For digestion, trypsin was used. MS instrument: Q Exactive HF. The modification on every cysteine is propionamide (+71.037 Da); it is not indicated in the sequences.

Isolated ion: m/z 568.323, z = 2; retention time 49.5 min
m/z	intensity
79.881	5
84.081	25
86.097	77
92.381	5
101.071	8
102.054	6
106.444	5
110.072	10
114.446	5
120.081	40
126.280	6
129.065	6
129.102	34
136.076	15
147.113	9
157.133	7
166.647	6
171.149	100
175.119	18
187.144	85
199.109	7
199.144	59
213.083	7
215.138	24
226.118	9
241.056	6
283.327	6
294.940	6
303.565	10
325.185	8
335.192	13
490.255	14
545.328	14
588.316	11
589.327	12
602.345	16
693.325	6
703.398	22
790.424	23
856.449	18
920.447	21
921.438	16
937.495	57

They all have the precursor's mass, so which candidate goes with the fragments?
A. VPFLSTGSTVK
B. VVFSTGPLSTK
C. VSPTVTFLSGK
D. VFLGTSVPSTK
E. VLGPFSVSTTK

B. Count of matched b and y ions: 1 for A, 8 for B, 1 for C, 2 for D and 1 for E.

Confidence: confident, 99%
Peaks accounted for: 84.081 (imm. K-NH3), 86.097 (imm. L/I), 120.081 (imm. F), 129.102 (y1-H2O), 147.113 (y1), 171.149 (a2), 199.144 (b2), 335.192 (y3), 545.328 (y5), 602.345 (y6), 703.398 (y7), 790.424 (y8), 937.495 (y9)